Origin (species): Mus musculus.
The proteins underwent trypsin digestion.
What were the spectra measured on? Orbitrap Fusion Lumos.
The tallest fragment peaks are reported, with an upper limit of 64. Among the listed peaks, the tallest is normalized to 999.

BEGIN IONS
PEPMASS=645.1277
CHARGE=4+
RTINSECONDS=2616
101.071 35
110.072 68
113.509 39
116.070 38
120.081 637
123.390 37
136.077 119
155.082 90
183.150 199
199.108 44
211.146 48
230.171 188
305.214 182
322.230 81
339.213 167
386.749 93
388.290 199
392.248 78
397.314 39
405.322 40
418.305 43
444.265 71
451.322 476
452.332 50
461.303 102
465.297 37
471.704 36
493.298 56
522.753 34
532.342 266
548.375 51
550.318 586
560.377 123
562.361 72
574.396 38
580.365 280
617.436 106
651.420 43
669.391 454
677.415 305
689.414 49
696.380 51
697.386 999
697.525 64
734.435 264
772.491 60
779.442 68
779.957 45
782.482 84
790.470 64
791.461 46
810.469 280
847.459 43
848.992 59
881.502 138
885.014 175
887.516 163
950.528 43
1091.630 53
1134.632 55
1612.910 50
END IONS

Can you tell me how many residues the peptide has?
15 residues long.

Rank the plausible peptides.
[TMTpro]-STGFIPIK[TMTpro]EDFGPEK[TMTpro] (confidence 0.99)

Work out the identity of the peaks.
m/z 451.322: y1
m/z 580.365: y2
m/z 677.415: y3
m/z 339.213: y3++
m/z 734.435: y4
m/z 881.502: y5
m/z 779.442: y8++
m/z 392.248: b1
m/z 493.298: b2
m/z 550.318: b3
m/z 697.386: b4
m/z 810.469: b5
m/z 848.992: b10++
m/z 562.361: y2-H2O
m/z 782.482: b9-H2O++
m/z 465.297: a2
m/z 669.391: a4
m/z 155.082: int. GP
m/z 183.150: int. IP-CO
m/z 211.146: int. IP
m/z 772.491: int. PIK[TMTpro]E
m/z 790.470: int. IK[TMTpro]ED
m/z 887.516: int. PIK[TMTpro]ED
m/z 120.081: Imm-F
m/z 305.214: whole tag

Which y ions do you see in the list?
y1, y2, y3, y4, y5 and y8.

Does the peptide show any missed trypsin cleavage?
1; cleavage was missed after K8.